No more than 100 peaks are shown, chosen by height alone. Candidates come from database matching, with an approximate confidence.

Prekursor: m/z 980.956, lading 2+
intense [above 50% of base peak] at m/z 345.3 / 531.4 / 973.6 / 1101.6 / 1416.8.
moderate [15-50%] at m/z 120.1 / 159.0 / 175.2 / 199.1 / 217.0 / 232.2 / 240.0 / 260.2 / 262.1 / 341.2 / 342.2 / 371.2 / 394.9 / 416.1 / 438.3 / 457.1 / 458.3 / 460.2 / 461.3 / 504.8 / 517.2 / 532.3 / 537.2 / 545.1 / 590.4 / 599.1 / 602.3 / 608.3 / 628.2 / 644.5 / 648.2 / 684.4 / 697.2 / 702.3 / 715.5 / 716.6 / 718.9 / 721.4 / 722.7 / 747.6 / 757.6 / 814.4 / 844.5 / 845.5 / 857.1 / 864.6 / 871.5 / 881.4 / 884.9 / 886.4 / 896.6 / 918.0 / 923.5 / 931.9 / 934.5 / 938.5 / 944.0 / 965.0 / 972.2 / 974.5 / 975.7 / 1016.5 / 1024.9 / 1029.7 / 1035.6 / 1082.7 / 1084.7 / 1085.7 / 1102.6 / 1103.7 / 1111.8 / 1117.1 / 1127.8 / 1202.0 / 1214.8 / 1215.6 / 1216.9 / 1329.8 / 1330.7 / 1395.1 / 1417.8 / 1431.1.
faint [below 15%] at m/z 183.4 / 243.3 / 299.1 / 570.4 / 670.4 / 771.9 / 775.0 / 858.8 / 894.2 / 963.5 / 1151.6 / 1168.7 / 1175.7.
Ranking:
  VGN(+0.98)GSESDLQEEAIADLGR - 95%
Share of listed intensity explained: 41%; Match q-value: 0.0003; Protein's organism: Toxoplasma gondii; Residues whose order the peaks leave open: G2-S5
Annotated peaks: 531.4 is y5, 1101.6 is y10, 973.6 is y9, 1416.8 is y13, 345.3 is y3, 844.5 is y8, 1102.6 is y10+i, 715.5 is y7, 644.5 is y6, 1417.8 is y13+i, 1329.8 is y12, 175.2 is y1, 931.9 is y18^2, 974.5 is y9+i, 972.2 is precursor-H2O^2, 1214.8 is y11, 532.3 is y5+i, 460.2 is y4, 1215.6 is y11+i, 716.6 is y7+i, 1330.7 is y12+i, 232.2 is y2, 416.1 is b5, 517.2 is a6

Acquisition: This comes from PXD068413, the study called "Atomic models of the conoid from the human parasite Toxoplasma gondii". The sample is from Toxoplasma gondii. Enzyme used for proteolysis: trypsin. MS used: Orbitrap Eclipse. MS2 resolution: low (0.5 m/z tolerance).